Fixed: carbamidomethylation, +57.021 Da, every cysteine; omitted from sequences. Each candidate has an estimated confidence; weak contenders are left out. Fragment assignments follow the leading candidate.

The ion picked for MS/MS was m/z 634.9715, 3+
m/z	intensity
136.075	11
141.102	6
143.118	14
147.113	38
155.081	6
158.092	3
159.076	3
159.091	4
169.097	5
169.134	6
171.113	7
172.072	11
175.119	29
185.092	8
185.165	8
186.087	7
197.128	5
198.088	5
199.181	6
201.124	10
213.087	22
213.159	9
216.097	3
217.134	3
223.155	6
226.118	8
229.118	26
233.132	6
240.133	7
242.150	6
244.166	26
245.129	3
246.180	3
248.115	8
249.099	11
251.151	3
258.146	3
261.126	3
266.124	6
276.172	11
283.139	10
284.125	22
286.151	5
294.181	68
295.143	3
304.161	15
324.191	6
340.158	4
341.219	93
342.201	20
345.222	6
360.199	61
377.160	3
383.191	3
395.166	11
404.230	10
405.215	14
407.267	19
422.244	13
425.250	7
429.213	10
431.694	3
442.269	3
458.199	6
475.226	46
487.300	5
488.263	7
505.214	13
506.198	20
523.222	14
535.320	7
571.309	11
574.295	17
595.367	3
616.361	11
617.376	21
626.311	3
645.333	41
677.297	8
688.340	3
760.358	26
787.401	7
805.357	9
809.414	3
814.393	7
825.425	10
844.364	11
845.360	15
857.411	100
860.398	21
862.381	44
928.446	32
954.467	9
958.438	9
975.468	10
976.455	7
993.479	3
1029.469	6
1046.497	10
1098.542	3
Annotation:
y1: 175.119
y3: 360.199
y4: 475.226
y5: 574.295
y6: 645.333
y7: 760.358
y8: 857.411
y8^2: 429.213
y9: 928.446
y11: 1098.542
b2: 266.124
b3: 395.166
b3^2: 198.088
b4: 523.222
b6: 677.297
b7: 805.357
b8: 862.381
b8^2: 431.694
b9: 975.468
b10: 1046.497
y1-NH3: 158.092
y2-NH3: 286.151
y4-NH3: 458.199
b2-H2O: 248.115
b2-NH3: 249.099
b3-H2O: 377.160
b4-H2O: 505.214
b4-NH3: 506.198
b8-H2O: 844.364
b8-NH3: 845.360
b9-NH3: 958.438
b10-NH3: 1029.469
AP-CO internal: 141.102
GI-CO internal: 143.118
PG internal: 155.081
AP internal: 169.097
GI internal: 171.113
PD-CO internal: 185.092
GQ internal: 186.087
PD internal: 213.087
QP internal: 226.118
GIA internal: 242.150
QPG internal: 283.139
APD internal: 284.125
PDAV internal: 383.191
Rank 1: QHEQPGQGIAPDAVN(deam)GQR
Confidence: 0.99
Elemental formula: C78H123N27O29; Matched intensity: 53%; Protein's organism: Homo sapiens; Neutral mass: 1901.893 Da; Order not shown by the fragments: Q1-H2, P5-G6, G16-Q17

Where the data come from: This one is from Homo sapiens. Sample conditions: material: cell line; strain: OVCAR3. Digestion was done with trypsin. How were the ions fragmented? By HCD.